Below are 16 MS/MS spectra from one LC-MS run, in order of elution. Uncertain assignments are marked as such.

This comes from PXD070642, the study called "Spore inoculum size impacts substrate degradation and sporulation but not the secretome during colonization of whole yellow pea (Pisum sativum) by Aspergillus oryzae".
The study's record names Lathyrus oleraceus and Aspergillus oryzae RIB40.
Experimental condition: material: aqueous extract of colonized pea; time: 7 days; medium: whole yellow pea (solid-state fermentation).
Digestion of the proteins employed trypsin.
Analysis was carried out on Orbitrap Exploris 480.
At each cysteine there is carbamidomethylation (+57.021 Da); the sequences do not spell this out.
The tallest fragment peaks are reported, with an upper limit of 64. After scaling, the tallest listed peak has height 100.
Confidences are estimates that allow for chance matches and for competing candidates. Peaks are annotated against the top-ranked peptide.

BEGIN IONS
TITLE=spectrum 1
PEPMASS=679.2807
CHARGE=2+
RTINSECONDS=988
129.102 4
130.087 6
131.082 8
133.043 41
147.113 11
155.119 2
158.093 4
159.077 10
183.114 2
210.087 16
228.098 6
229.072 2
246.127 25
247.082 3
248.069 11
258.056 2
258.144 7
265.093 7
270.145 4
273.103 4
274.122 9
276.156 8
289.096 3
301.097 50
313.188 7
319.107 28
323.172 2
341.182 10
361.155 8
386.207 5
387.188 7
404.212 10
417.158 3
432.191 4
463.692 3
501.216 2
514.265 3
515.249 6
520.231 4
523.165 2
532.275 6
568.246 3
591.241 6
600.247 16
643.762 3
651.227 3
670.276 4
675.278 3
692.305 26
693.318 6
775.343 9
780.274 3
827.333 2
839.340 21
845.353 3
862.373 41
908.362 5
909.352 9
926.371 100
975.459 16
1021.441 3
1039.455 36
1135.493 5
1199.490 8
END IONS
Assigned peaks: y1 +K 147.113 | y2 +E 276.156 | y3 +Q 404.212 | y4 +Q 532.275 | y5 +C 692.305 | y6 +M(+15.99) 839.340 | y7 +S 926.371 | y7++ 463.692 | y8 +L 1039.455 | y8++ 520.231 | y9 +C 1199.490 | y9++ 600.247 | y10++ +S 643.762 | b2 +AS 159.077 | b3 +C 319.107 | b4 +L 432.191 | y1-H2O 129.102 | y1-NH3 130.087 | y2-H2O 258.144 | y3-H2O 386.207 | y3-NH3 387.188 | y4-H2O 514.265 | y4-NH3 515.249 | y5-NH3 675.278 | y6-CH4SO 775.343 | y7-CH4SO 862.373 | y7-H2O 908.362 | y7-NH3 909.352 | y8-CH4SO 975.459 | y8-H2O 1021.441 | y9-CH4SO 1135.493 | y9-CH4SO++ 568.246 | y9-H2O++ 591.241 | b3-H2O 301.097 | b5-H2O 501.216 | a2 131.082 | prec-H2O++ 670.276 | internal CL-CO 246.127 | internal SC 248.069 | internal CL 274.122 | internal CQ 289.096 | internal SCL 361.155 | internal CQQ 417.158 | internal SM(+15.99)CQ 523.165 | C(cam) immonium 133.043
ID: ASCLSM(+15.99)CQQEK
Conf.: 99%
Runners-up: none close

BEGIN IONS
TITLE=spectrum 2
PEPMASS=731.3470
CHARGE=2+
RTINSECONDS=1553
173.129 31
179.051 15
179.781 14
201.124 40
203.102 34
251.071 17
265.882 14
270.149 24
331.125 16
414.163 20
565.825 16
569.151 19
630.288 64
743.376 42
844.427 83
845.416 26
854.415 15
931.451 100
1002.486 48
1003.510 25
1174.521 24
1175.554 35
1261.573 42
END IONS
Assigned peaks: y6 630.288 | y7 +I 743.376 | y8 +T 844.427 | y9 +S 931.451 | y10 +A 1002.486 | y12 +GD 1174.521 | y13 +S 1261.573 | b2 +VT 201.124 | b3-H2O 270.149 | a2 173.129 | internal SGDA 331.125
ID: VTSGDASTISD(-18.01)EAAR
Conf.: 35%
Runners-up: VTSGDASTIS(-18.01)DEAAR (35%); VTSGDASTISDE(-18.01)AAR (15%)
The doubt is over which residue is modified.

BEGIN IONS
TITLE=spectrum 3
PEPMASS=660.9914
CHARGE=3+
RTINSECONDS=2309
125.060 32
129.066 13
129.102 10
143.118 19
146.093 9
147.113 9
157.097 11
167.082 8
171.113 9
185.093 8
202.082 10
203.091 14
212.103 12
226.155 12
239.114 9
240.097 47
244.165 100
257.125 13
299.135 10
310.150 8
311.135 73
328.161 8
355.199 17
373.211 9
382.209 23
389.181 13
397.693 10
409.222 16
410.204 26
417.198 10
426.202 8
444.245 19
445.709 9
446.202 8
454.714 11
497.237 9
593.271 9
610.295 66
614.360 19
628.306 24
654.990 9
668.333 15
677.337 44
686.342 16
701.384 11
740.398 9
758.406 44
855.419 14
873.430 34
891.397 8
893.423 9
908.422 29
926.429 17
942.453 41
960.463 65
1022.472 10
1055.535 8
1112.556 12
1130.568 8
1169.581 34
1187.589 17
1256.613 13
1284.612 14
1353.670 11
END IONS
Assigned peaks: none made
ID: unknown

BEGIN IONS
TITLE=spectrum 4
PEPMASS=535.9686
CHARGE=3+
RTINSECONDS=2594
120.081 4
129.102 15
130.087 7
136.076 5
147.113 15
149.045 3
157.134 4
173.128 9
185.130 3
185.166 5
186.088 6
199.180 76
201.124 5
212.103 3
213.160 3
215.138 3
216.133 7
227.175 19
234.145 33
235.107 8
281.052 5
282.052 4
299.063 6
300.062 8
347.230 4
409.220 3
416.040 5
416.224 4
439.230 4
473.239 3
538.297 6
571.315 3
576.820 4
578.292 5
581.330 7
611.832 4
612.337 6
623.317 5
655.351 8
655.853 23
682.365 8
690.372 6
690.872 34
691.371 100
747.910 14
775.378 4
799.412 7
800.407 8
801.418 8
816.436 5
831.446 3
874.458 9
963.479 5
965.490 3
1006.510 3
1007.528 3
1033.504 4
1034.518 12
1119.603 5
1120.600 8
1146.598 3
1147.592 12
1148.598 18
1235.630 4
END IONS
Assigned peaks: y1 +K 147.113 | y2 +S 234.145 | y3 +I 347.230 | y5 +YA 581.330 | y13++ 690.372 | b2 +LI 227.175 | b6 571.315 | y1-H2O 129.102 | y1-NH3 130.087 | y2-H2O 216.133 | y4-NH3++ 201.124 | a2 199.180 | Y immonium 136.076
ID: LIASAN(+0.98)AIRNYAISK
Conf.: 50%
Runners-up: LIASANAIRN(+0.98)YAISK (35%)
The doubt is over which residue is modified.

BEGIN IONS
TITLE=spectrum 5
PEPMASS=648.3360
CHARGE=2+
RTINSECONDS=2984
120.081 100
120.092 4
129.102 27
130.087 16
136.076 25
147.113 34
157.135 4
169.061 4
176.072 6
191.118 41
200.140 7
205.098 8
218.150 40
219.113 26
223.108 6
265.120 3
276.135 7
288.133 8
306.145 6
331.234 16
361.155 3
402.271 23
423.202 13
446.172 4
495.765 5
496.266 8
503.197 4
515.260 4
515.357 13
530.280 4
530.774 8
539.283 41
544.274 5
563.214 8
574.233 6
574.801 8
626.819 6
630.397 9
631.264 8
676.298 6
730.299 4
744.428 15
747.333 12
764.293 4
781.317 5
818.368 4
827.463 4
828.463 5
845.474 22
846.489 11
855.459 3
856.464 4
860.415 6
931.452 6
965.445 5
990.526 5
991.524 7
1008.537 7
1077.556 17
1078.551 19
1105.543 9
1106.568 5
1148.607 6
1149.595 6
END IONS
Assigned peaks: y1 +K 147.113 | y2 +A 218.150 | y3 +L 331.234 | y4 +A 402.271 | y5 +I 515.357 | y7 +ND 744.428 | y8 +T 845.474 | y9 +Y 1008.537 | y10 +S(-18.01) 1077.556 | y10++ 539.283 | y11 +A 1148.607 | y11++ 574.801 | b2 +FA 219.113 | b3 +S(-18.01) 288.133 | b7 781.317 | b9 +IA 965.445 | y1-H2O 129.102 | y1-NH3 130.087 | y2-H2O 200.140 | y8-H2O 827.463 | y9-H2O 990.526 | y9-H2O++ 495.765 | y10-H2O++ 530.280 | y10-NH3++ 530.774 | b7-NH3 764.293 | a2 191.118 | internal YT 265.120 | F immonium 120.081 | Y immonium 136.076 | y9-H2O isotope 991.524 | y10 isotope 1078.551
ID: FAS(-18.01)YTNDIALAK
Conf.: 65%
Runners-up: FASYT(-18.01)NDIALAK (10%)
The doubt is over which residue is modified.

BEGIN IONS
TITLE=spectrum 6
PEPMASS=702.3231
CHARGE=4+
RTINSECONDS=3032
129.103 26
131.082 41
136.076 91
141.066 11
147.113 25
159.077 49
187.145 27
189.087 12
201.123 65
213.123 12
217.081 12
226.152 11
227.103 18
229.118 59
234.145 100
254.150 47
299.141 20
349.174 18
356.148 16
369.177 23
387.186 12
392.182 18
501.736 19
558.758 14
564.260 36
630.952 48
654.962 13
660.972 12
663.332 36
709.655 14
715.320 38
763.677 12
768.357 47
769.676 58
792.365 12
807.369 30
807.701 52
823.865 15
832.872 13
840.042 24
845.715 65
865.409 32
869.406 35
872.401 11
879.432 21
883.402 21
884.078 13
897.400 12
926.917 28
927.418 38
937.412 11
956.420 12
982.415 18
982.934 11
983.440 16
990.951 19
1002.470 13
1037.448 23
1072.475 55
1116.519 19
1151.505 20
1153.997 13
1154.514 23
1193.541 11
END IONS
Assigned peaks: y1 +K 147.113 | y2 +S 234.145 | y3 +D 349.174 | y5 +SQ 564.260 | y7 +W(+15.99)V 865.409 | y8 +H 1002.470 | y8++ 501.736 | y9 +N 1116.519 | y9++ 558.758 | y14++ 869.406 | y15++ +D 926.917 | y16++ +Q 990.951 | y16+++ 660.972 | y18++ +YY 1153.997 | y18+++ 769.676 | y19+++ +L 807.369 | y20+++ +D 845.715 | y21+++ +I 883.402 | b2 +GT 159.077 | b4 +ID 387.186 | b6 +LY 663.332 | b17++ 1072.475 | b17+++ 715.320 | y1-H2O 129.103 | y13-NH3++ 792.365 | y16-NH3++ 982.415 | b2-H2O 141.066 | b3-H2O 254.150 | b4-H2O 369.177 | b8-NH3 937.412 | a2 131.082 | internal ID-CO 201.123 | internal ID 229.118 | internal DLY 392.182 | Y immonium 136.076 | y19+++ isotope 807.701 | y15++ isotope 927.418
ID: GTIDLYYQDHQENINHW(+15.99)VSQDSK
Conf.: 75%
Runners-up: none close

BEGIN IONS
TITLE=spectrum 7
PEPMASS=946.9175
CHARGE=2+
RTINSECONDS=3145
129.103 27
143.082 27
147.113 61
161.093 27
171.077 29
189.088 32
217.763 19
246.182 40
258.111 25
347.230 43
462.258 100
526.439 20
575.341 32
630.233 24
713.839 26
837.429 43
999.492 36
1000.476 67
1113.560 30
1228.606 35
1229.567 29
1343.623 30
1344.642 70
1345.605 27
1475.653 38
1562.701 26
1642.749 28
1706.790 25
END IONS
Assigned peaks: y1 +K 147.113 | y2 +V 246.182 | y3 +T 347.230 | y4 +N(+0.98) 462.258 | y5 +I 575.341 | y8 +YNM(+15.99) 999.492 | b2 +ST 189.088 | y1-H2O 129.103 | b2-H2O 171.077 | b3-H2O 258.111 | a2 161.093
ID: STSGSMDDLYNM(+15.99)IN(+0.98)TVK
Conf.: 85%
Runners-up: none close

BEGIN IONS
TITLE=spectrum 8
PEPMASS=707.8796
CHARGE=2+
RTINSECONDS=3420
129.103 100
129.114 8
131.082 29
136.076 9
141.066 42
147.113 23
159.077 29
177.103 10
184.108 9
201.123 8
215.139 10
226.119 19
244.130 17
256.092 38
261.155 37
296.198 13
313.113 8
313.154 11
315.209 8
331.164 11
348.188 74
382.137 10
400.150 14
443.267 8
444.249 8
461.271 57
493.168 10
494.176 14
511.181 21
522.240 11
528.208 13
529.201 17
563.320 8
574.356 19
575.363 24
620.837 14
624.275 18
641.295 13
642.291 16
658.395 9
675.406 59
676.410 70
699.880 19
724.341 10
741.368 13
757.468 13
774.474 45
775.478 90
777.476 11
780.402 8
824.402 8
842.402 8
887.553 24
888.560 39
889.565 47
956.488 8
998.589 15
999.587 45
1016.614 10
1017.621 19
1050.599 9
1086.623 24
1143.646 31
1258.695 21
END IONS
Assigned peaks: y1 +K 147.113 | y2 +N 261.155 | y3 +S 348.188 | y4 +L 461.271 | y5 +I 574.356 | y6 +T 675.406 | y7 +V 774.474 | y8 +I 887.553 | b2 +GT 159.077 | b3 +D(-18.01) 256.092 | b4 +G 313.113 | b5 +S 400.150 | b6 +Q 528.208 | b7 +I 641.295 | y1-H2O 129.103 | y2-NH3 244.130 | y3-NH3 331.164 | y4-H2O 443.267 | y4-NH3 444.249 | y9-NH3 998.589 | b2-H2O 141.066 | b5-H2O 382.137 | b6-NH3 511.181 | a2 131.082 | internal VT 201.123 | internal TI 215.139
ID: GTD(-18.01)GSQIVTILSNK
Conf.: 45%
Runners-up: GTDGS(-18.01)QIVTILSNK (35%); GT(-18.01)DGSQIVTILSNK (5%)
The doubt is over which residue is modified.

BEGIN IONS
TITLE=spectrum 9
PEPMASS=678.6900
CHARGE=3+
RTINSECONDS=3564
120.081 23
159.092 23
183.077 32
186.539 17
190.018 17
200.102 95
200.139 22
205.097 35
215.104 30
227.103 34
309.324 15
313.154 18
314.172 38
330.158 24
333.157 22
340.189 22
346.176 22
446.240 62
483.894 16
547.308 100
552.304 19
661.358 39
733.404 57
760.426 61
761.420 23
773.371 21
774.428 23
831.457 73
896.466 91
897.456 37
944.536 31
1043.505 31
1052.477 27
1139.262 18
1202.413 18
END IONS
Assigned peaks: y5 547.308 | y6 +N 661.358 | y7 +V 760.426 | y8 +A 831.457 | y9 +L 944.536 | b2 +AQ 200.102 | b7 773.371 | y2-H2O 200.139 | b2-NH3 183.077 | internal EIA 314.172 | internal PEI 340.189
ID: AQYPEIATTNLAVNSELAK selected as M+1
Conf.: 90%
Runners-up: none close

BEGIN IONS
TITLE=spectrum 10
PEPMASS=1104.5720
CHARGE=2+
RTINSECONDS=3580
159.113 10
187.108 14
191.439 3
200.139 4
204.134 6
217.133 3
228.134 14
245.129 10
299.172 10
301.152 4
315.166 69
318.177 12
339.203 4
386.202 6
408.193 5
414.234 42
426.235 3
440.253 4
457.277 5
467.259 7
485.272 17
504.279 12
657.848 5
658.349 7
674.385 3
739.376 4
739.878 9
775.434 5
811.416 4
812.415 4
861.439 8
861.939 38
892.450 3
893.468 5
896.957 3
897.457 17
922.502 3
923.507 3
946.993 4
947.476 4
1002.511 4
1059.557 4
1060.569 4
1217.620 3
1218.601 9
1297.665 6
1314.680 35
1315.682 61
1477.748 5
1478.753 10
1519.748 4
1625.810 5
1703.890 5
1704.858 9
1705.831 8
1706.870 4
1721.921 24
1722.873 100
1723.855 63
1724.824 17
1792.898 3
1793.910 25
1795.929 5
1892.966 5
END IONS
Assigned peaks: y2 +GK 204.134 | y3 +N 318.177 | y5 +SV 504.279 | y7 +AV 674.385 | y8 +T 775.434 | y9 +F 922.502 | y10 +H 1059.557 | y12 +GT 1217.620 | y13 +P 1314.680 | y13++ 657.848 | y14 +Y 1477.748 | y14++ 739.376 | y16++ +PF 861.439 | y17 +A 1792.898 | y17++ 896.957 | b2 +SV 187.108 | b3 +Q 315.166 | b4 +V 414.234 | b5 +A 485.272 | b8 +PFY 892.450 | y3-NH3 301.152 | y13-NH3 1297.665 | y16-NH3 1704.858 | b5-H2O 467.259 | a2 159.113 | a5 457.277 | internal QVA 299.172 | internal PFY 408.193 | y13++ isotope 658.349 | y14++ isotope 739.878 | y16++ isotope 861.939 | y17++ isotope 897.457 | y9 isotope 923.507 | y10 isotope 1060.569 | y13 isotope 1315.682 | y14 isotope 1478.753 | y17 isotope 1793.910
ID: SVQVAPFYPGTHFTAVSVNGK selected as M+2
Conf.: 99%
Runners-up: none close

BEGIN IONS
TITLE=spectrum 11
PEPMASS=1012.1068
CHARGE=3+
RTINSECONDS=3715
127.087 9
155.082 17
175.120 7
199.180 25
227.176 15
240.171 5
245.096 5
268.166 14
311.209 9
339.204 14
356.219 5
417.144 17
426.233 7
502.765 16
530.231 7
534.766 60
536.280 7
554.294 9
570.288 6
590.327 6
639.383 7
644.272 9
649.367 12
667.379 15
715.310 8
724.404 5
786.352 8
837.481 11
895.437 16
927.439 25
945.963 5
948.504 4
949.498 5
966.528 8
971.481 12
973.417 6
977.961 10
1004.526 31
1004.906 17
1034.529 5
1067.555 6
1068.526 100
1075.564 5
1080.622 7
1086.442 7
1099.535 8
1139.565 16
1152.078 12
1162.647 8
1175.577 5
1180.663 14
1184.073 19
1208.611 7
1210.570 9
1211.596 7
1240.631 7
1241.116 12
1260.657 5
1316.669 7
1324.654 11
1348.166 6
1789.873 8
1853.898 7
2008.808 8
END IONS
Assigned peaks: y17 2008.808 | y17++ 1004.906 | y18++ +Y 1086.442 | b2 +IL 227.176 | b3 +E 356.219 | a2 199.180
ID: ILETGTTFYPEDNGVW(+31.99)QM(+15.99)ADFDHDGK
Conf.: 25%
Runners-up: none close

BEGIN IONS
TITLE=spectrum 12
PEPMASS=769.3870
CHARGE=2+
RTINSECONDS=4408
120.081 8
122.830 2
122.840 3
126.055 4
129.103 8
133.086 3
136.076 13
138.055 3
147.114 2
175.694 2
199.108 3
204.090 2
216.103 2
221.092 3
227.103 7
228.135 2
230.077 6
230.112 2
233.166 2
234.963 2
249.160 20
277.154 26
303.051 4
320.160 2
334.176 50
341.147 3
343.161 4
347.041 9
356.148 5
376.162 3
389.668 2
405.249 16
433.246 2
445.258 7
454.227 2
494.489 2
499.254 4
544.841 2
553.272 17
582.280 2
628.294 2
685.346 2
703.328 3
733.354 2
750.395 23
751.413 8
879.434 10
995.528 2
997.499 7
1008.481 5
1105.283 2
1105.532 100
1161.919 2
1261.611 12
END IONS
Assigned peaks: y5 750.395 | y6 +E 879.434 | y7 +E 1008.481 | y8 +P 1105.532 | y8++ 553.272 | y10 +GV 1261.611 | b2 +LY 277.154 | b3 +G 334.176 | b4 +V 433.246 | y2-NH3 376.162 | a2 249.160 | a4 405.249 | internal PE-CO 199.108 | internal YG 221.092 | internal PE 227.103 | internal YGV 320.160 | internal PEE 356.148 | F immonium 120.081 | Y immonium 136.076
ID: LYGVPEEPFIW(+31.99)R
Conf.: 85%
Runners-up: none close

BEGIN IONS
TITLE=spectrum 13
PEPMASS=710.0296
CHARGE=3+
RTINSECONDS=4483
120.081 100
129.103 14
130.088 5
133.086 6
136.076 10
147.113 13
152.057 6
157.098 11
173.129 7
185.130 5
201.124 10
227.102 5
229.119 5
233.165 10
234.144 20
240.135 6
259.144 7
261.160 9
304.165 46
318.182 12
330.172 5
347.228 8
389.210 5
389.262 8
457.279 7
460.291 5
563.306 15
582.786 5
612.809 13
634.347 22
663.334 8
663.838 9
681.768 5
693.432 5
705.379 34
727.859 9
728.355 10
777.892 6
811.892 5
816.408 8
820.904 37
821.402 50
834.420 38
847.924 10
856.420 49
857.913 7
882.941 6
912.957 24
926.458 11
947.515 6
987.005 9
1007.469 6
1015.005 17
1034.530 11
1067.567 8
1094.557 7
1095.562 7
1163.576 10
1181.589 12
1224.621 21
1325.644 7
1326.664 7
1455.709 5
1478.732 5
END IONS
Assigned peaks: none made
ID: none found

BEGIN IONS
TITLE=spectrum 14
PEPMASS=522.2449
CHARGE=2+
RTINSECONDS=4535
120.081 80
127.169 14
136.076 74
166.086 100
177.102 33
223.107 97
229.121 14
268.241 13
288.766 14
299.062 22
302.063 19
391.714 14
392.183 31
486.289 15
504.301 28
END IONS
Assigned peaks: y1 +F 166.086 | y2 +G 223.107 | b2 +LD 229.121 | b3 +Y 392.183 | F immonium 120.081 | Y immonium 136.076
ID: LDYIQGMGF
Conf.: 98%
Runners-up: none close

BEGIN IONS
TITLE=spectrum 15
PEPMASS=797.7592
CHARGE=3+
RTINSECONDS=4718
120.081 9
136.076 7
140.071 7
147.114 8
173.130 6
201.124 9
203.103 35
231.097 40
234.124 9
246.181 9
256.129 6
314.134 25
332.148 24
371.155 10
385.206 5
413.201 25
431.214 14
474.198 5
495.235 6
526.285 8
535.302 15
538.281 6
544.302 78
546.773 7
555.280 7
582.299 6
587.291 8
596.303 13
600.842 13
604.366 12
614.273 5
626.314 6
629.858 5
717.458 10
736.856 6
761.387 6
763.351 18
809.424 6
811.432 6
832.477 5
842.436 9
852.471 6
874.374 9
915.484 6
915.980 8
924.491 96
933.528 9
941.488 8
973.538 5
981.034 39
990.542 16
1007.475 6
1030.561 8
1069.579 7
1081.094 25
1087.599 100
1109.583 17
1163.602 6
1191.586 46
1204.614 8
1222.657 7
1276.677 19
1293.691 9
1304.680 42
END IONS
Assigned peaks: y1 +K 147.114 | y2 +V 246.181 | y6 604.366 | y7 +L 717.458 | y8 +D 832.477 | y9 +T 933.528 | y10 +G 990.542 | y11 +P 1087.599 | y12++ +L 600.842 | y18++ 924.491 | y19++ +L 981.034 | y20++ +V 1030.561 | y21++ +T 1081.094 | b2 +TE 231.097 | b3 +T 332.148 | b4 +V 431.214 | b5 +L 544.302 | b9 1007.475 | b11 +LA 1191.586 | b12 +L 1304.680 | y10-NH3 973.538 | y11-H2O 1069.579 | y11-H2O++ 535.302 | y18-H2O++ 915.484 | y18-NH3++ 915.980 | b3-H2O 314.134 | b4-H2O 413.201 | b5-H2O 526.285 | a2 203.103 | a12 1276.677 | internal TV-CO 173.130 | internal TV 201.124 | internal PGT 256.129 | internal PGTD 371.155 | internal PGTDLA 555.280
ID: TETVLPENTLALPGTDLASSIVK and a sodium ion in place of a proton (+21.982 Da), position not fixed by the fragments
Conf.: 90%
Runners-up: none close

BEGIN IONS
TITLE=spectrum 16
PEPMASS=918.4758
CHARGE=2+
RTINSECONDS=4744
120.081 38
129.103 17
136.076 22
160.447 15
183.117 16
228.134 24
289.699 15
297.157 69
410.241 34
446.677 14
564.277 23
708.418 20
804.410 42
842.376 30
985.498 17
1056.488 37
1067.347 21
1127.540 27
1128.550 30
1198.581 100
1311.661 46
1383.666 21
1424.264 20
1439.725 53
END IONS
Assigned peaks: y5 564.277 | y7 +YD 842.376 | y9 +TI 1056.488 | y10 +A 1127.540 | y11 +A 1198.581 | y12 +I 1311.661 | y14 +GA 1439.725 | y16++ +PA 804.410 | b2 +LN 228.134 | b8 708.418 | y1-H2O 129.103 | internal PAGA 297.157 | internal PAGAI 410.241 | Y immonium 136.076 | y10 isotope 1128.550
ID: LNPAGAIAATIYDGSSWK selected as M+1
Conf.: 90%
Runners-up: none close